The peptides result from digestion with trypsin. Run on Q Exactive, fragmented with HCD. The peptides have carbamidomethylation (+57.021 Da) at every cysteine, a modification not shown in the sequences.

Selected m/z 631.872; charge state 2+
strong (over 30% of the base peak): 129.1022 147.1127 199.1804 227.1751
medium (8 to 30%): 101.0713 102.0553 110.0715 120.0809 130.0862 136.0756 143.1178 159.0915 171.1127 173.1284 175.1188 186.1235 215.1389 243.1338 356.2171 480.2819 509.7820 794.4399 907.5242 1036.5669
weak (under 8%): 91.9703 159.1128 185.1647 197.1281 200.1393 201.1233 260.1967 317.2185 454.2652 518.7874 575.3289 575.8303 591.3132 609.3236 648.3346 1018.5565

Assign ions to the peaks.
147.1127 -> y1 +K, 260.1967 -> y2 +L, 317.2185 -> y3 +G, 480.2819 -> y4 +Y, 609.3236 -> y5 +E, 794.4399 -> y7 +GK, 907.5242 -> y8 +I, 454.2652 -> y8++, 1036.5669 -> y9 +E, 518.7874 -> y9++, 575.3289 -> y10++ +I, 227.1751 -> b2 +LI, 356.2171 -> b3 +E, 129.1022 -> y1-H2O, 130.0862 -> y1-NH3, 591.3132 -> y5-H2O, 1018.5565 -> y9-H2O, 509.7820 -> y9-H2O++, 199.1804 -> a2, 143.1178 -> internal-IG-CO, 171.1127 -> internal-IG, 186.1235 -> internal-GK, 215.1389 -> internal-IE-CO, 243.1338 -> internal-IE, 102.0553 -> immonium E, 136.0756 -> immonium Y, 575.8303 -> y10++ 13C

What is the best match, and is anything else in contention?
LIEIGKEYGLK - almost certain, 99%

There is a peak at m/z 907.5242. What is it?
The peak at m/z 907.5242 is assigned to y8, which represents the last 8 residues (IGKEYGLK), charge 1+.

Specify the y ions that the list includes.
y1, y2, y3, y4, y5, y7, y8, y9 and y10.